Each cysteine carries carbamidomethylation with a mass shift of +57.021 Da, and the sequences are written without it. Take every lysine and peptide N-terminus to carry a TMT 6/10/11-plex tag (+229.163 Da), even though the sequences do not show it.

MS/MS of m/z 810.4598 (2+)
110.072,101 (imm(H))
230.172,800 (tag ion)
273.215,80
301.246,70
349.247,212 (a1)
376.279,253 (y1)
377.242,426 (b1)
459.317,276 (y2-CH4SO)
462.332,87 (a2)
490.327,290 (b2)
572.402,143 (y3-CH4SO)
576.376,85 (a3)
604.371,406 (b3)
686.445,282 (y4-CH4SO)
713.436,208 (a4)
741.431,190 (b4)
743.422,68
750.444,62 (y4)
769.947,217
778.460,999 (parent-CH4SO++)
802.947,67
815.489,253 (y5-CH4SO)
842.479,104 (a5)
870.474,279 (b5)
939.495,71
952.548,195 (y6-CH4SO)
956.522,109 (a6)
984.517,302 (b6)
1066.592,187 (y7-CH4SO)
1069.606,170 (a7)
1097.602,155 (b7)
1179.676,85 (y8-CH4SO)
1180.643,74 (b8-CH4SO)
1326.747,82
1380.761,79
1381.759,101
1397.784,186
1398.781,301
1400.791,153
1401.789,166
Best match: FLNHENLM[+15.9949]K
Confidence in the match: 0.99
Formula: C67[13C]8H120N16[15N]2O19S
Calculated mass: 1618.8907 Da
Precursor mass error: +8.9 ppm
Intensity explained: 80%
Bond coverage: 8 of 8
Protein's organism: Desulfitobacterium hafniense
Precursor neutral mass: 1618.905 Da

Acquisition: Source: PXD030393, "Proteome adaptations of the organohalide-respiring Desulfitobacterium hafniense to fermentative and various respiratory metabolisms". The sample is from Desulfitobacterium hafniense DCB-2. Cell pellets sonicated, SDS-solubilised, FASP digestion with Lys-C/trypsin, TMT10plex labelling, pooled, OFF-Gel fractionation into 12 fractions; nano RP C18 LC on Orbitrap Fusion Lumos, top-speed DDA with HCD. Proteolysis: trypsin. MS/MS on Orbitrap Fusion Lumos, fragmentation by HCD.